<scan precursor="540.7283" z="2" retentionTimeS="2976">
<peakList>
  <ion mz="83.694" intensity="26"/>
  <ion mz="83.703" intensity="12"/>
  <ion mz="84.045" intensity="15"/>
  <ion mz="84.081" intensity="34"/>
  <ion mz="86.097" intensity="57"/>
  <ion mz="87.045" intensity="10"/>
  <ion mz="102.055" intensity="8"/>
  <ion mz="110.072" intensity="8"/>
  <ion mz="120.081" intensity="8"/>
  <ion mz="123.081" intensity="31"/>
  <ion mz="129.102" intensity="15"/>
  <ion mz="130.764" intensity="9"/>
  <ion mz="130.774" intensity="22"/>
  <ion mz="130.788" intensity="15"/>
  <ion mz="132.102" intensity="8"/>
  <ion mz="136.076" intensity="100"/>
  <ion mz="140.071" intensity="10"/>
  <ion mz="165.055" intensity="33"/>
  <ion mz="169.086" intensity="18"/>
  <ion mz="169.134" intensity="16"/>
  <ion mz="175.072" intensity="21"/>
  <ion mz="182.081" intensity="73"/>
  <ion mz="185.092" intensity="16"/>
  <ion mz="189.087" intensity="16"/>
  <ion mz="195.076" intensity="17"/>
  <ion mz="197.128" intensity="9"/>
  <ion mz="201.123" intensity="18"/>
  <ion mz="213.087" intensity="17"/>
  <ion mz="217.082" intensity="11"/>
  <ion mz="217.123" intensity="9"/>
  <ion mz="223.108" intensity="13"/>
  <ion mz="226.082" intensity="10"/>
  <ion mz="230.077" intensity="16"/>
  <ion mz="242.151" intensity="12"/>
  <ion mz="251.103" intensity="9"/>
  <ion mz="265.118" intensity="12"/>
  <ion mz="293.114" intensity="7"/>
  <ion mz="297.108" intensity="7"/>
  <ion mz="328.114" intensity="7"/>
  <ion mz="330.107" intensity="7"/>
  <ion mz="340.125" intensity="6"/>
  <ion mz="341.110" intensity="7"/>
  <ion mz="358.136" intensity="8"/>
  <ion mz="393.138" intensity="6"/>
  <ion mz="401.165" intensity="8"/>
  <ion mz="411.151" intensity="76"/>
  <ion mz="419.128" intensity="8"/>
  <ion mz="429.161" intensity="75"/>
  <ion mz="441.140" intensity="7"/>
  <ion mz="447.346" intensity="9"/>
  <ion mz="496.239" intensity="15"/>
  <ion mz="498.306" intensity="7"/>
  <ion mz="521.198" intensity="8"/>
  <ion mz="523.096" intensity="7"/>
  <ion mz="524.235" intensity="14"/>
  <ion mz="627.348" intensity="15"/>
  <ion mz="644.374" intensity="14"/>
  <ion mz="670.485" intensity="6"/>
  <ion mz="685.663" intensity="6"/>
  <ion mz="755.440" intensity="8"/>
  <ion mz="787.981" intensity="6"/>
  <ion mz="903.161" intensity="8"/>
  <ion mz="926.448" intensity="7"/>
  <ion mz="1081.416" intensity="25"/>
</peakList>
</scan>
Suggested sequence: [-17.0265]-QTDTLQNDY (very high, 99%)
PTMs: cyclisation to pyroglutamate on the N-terminus
Elemental formula: C45H65N11O20
Precursor error: +1.2 ppm
Intensity explained: 50%
Bond coverage: 6 of 8
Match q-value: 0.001
Protein match: Protein C-ets-1 (ETS1, P14921)
Species: Homo sapiens
Observed mass: 1079.442 Da
Order not fixed by the main ion series: Q1-T2, L5-Q6
Ion assignments:
imm Y: 136.076
y3: 411.151
b4: 429.161
y1: 182.081
imm L/I: 86.097
b2: 213.087
b2-H2O: 195.076
internal TD-CO: 189.087
internal ND: 230.077
a2: 185.092
a1: 84.045
b5-H2O: 524.235
internal LQ: 242.151
internal TD: 217.082
a4: 401.165
internal QND: 358.136
y4-H2O: 521.198
y2: 297.108
b3: 328.114
y3-H2O: 393.138

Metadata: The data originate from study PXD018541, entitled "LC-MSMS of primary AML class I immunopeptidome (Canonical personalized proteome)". Sample organism: Homo sapiens. The sample: material: leukemic blasts; clinical group: acute myeloid leukemia; extract: MHC class I peptides. Proteolytic digestion was not part of the sample preparation. Which instrument? Q Exactive HF.